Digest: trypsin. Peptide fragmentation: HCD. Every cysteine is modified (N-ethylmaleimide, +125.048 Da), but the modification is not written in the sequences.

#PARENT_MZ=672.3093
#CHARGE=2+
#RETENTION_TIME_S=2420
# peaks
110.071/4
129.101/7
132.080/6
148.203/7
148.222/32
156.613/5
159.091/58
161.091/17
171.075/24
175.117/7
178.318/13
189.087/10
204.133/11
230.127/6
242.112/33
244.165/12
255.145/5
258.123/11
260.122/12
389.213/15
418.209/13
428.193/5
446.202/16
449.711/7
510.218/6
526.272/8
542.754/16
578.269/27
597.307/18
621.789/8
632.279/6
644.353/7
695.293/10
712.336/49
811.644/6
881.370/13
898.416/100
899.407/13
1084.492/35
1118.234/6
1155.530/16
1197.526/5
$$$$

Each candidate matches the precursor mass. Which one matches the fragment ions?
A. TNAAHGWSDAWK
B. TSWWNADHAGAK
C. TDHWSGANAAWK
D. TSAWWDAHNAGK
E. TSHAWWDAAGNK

The peptide is TSAWWDAHNAGK (D).

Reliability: high
Explained peaks: 204.133 [y2]; 389.213 [y4]; 526.272 [y5]; 597.307 [y6]; 712.336 [y7]; 898.416 [y8]; 449.711 [y8(2+)]; 1084.492 [y9]; 542.754 [y9(2+)]; 1155.530 [y10]; 578.269 [y10(2+)]; 621.789 [y11(2+)]; 189.087 [b2]; 260.122 [b3]; 446.202 [b4]; 632.279 [b5]; 129.101 [y1-18]; 171.075 [b2-18]; 242.112 [b3-18]; 428.193 [b4-18]; 161.091 [a2]; 418.209 [a4]; 230.127 [internal-AW-28]; 258.123 [internal-AW]; 110.071 [imm. H]; 159.091 [imm. W]